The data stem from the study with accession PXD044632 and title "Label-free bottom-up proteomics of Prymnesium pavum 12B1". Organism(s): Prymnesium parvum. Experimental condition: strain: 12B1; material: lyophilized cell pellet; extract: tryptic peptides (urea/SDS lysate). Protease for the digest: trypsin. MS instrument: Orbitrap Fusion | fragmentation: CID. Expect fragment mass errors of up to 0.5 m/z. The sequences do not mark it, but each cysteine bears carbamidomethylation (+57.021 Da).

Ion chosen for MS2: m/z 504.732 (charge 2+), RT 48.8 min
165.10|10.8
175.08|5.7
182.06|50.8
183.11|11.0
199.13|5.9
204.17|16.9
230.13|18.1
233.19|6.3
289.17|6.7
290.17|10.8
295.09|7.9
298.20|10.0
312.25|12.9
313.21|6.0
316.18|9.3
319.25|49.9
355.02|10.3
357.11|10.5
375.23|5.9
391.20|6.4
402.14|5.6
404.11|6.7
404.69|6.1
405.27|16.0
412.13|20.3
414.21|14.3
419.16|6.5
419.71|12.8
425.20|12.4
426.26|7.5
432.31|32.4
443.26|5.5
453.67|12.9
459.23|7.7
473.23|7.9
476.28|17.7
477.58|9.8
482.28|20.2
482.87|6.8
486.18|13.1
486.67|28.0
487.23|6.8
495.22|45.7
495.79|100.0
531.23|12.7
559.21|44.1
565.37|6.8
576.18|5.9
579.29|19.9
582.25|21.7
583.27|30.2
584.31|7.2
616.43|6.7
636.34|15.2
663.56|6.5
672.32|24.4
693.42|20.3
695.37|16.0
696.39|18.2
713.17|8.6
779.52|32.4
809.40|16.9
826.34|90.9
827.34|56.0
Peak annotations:
204.17	y2
319.25	y3
432.31	y4
579.29	y5
290.17	y5²⁺
636.34	y6
693.42	y7
316.18	b3
298.20	b3-H2O
559.21	b6-H2O
672.32	b7-H2O
412.13	b5-H2O or y8²⁺
495.79	prec-H2O²⁺
Peptide: EGEGGFLDGK
How sure: 99%
PTMs: none | Backbone bonds with an ion: 6 of 9 | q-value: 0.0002 | Measured neutral mass: 1007.449 Da | Stretches of unproven order: E1-E3, G9-K10